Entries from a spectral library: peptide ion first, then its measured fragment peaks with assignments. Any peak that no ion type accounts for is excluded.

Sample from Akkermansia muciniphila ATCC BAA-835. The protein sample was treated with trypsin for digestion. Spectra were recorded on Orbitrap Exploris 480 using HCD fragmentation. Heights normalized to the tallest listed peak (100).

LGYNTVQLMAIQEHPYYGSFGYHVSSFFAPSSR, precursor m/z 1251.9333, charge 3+
1654.79 21 (b29^2) / 1553.73 22 (y27^2) / 1545.73 61 (b27^2) / 1545.22 24 (y27-NH3^2) / 1489.71 24 (y26^2) / 1433.17 35 (y25^2) / 1368.14 100 (y24^2 iso1) / 1367.65 32 (y24^2) / 1332.62 53 (y23^2 iso1) / 1332.13 22 (y23^2)
1246.26 28 (parent-NH3^3) / 1221.60 22 (y11) / 1147.53 42 (y20^2 iso1) / 1147.03 16 (y20^2) / 1138.52 18 (y20-NH3^2) / 1091.56 12 (b10) / 1084.55 34 (y10) / 1079.00 86 (y19^2 iso1) / 1078.51 57 (y19^2) / 985.48 65 (y9)
898.44 16 (y8) / 889.48 17 (b8) / 872.46 19 (b8-NH3) / 866.90 11 (y16^2) / 811.41 11 (y7) / 776.39 22 (b7) / 759.37 17 (b7-NH3) / 664.34 13 (y6) / 648.33 19 (b6) / 631.32 26 (b6-NH3)
630.33 34 (b6-H2O) / 611.30 16 (y11^2) / 549.27 18 (b5) / 532.25 13 (b5-NH3) / 531.25 21 (b5-H2O) / 517.27 25 (y5) / 448.22 15 (b4) / 446.24 50 (y4) / 278.11 13 (YN internal) / 216.10 11 (NT internal)
136.08 48 (imm(Y))
Reliability: 0.99

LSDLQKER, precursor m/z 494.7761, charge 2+
875.46 86 (y7) / 857.45 7 (y7-H2O) / 788.42 79 (y6) / 771.40 7 (y6-NH3) / 673.40 47 (y5) / 560.31 54 (y4) / 543.29 8 (y4-NH3) / 542.30 5 (y4-H2O) / 485.77 11 (parent-H2O^2) / 438.23 100 (y7^2)
432.26 35 (y3) / 429.23 10 (b4) / 415.23 5 (y3-NH3) / 401.24 6 (a4) / 394.71 47 (y6^2) / 386.21 15 (y6-NH3^2) / 337.20 18 (y5^2) / 316.15 30 (b3) / 304.16 15 (y2) / 298.14 18 (b3-H2O)
201.12 26 (b2) / 175.12 20 (y1) / 173.13 29 (a2) / 102.05 11 (imm(E))
Reliability: 0.99

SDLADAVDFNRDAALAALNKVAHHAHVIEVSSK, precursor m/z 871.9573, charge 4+
1106.60 6 (y10) / 1094.92 9 (y31^3) / 1057.56 100 (y30^3 iso1) / 1057.23 37 (y30^3) / 1033.55 53 (y29^3) / 1027.52 6 (b20-H2O^2) / 995.54 39 (y28^3 iso1) / 995.21 18 (y28^3) / 971.52 23 (y27^3) / 969.54 9 (y9)
956.02 13 (y18^2) / 938.50 24 (y26^3) / 920.52 14 (y17^2) / 900.15 7 (y25^3) / 898.49 8 (y8) / 885.00 9 (y16^2) / 867.71 8 (parent-NH3^4) / 828.45 10 (y15^2) / 821.94 19 (y31^4 iso2) / 821.69 23 (y31^4 iso1)
821.44 8 (y31^4) / 707.39 7 (y13^2) / 662.37 6 (y6) / 573.25 9 (b6) / 549.29 6 (y5) / 502.21 7 (b5) / 420.25 7 (y4) / 387.19 11 (b4) / 321.18 7 (y3) / 316.15 39 (b3)
300.16 7 (DLA internal) / 203.07 17 (b2) / 129.10 43 (y1-H2O)
Reliability: 0.99